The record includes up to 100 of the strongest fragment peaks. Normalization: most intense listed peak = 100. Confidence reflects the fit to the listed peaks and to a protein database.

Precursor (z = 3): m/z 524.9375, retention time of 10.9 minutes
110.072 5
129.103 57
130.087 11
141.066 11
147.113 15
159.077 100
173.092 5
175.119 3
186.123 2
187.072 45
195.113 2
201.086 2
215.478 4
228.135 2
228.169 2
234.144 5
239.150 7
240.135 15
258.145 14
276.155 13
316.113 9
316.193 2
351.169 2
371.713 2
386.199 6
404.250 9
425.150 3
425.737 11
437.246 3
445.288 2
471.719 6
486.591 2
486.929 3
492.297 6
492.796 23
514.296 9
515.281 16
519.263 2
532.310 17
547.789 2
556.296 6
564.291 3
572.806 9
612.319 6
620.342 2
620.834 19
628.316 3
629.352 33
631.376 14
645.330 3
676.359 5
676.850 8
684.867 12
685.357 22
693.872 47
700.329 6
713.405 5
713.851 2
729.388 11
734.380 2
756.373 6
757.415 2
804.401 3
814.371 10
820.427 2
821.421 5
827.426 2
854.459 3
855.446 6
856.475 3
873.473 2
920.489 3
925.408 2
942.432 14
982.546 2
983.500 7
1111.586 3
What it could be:
* DAELRDNQVQKEK: 99%
Molecular formula: C64H109N21O25 | Precursor error: +0.2 ppm | Matched intensity: 73% | Taxon: Frankia alni | Measured neutral mass: 1571.791 Da | Order taken from the database: R5-D6
Assignments: y1-H2O 129.103 | y1-NH3 130.087 | y1 147.113 | a2 159.077 | int(AE-CO) 173.092 | b2 187.072 | int(AE) 201.086 | int(QV) 228.135 | y2-H2O 258.145 | y2 276.155 | b3 316.113 | y5(2+) 316.193 | y6-NH3(2+) 371.713 | y3 404.250 | y7(2+) 437.246 | b8(2+) 471.719 | y4-H2O 514.296 | y4-NH3 515.281 | precursor-NH3(3+) 519.263 | y4 532.310 | y9-NH3(2+) 564.291 | y9(2+) 572.806 | y10-H2O(2+) 620.342 | y10-NH3(2+) 620.834 | y10(2+) 629.352 | y5 631.376 | y11-H2O(2+) 684.867 | y11-NH3(2+) 685.357 | y11(2+) 693.872 | b6 700.329 | b12(2+) 713.851 | y12(2+) 729.388 | b7 814.371 | y7 873.473 | b8-NH3 925.408 | b8 942.432

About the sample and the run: Derived from Frankia alni ACN14a. Conditions of this sample: strain: ACN14a. Cleavage enzyme: trypsin. The mass spectrometer was Q Exactive.